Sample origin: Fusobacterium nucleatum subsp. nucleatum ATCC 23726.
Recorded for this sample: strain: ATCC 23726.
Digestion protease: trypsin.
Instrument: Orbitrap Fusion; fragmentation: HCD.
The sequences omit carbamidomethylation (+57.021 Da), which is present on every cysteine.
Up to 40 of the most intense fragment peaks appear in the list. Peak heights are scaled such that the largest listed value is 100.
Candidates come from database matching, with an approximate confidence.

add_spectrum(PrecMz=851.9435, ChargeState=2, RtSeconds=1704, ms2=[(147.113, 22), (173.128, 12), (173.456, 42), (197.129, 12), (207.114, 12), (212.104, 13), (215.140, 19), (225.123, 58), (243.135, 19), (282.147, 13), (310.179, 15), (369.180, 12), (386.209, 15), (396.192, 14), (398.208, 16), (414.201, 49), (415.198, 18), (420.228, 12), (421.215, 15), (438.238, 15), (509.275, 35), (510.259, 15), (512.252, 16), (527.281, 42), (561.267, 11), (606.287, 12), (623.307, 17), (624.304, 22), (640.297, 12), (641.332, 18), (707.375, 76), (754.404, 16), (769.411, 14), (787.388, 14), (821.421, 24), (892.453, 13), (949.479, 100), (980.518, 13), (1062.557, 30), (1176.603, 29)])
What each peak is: y1 +K at 147.113, y2 +Y at 310.179, y3 +Q at 438.238, y4 +A at 509.275, y6 +PT at 707.375, y7 +N at 821.421, y8 +A at 892.453, y9 +G at 949.479, y10 +I at 1062.557, y11 +N at 1176.603, b2 +(ac)-LS at 243.135, b4 +GN at 414.201, b5 +L at 527.281, b6 +N at 641.332, b7 +I at 754.404, y3-H2O at 420.228, y3-NH3 at 421.215, b2-H2O at 225.123, b3-H2O at 282.147, b4-H2O at 396.192, b5-NH3 at 510.259, b6-H2O at 623.307, b6-NH3 at 624.304, a2 at 215.140, NP internal at 212.104, PTAQ internal at 398.208, PTAQY internal at 561.267
Hits:
1) (ac)-LSGNLNIGANPTAQYK [0.85]
Modified residues: acetylation on the N-terminus
Theoretical neutral mass: 1701.8686 Da
Matched intensity: 78%
Bonds covered: 12 of 15
Source protein: Outer membrane protein transport protein, Ompp1/FadL/TodX family (HMPREF0397_0080, D5RA45)
Taxon: Fusobacterium nucleatum
Measured neutral mass: 1701.872 Da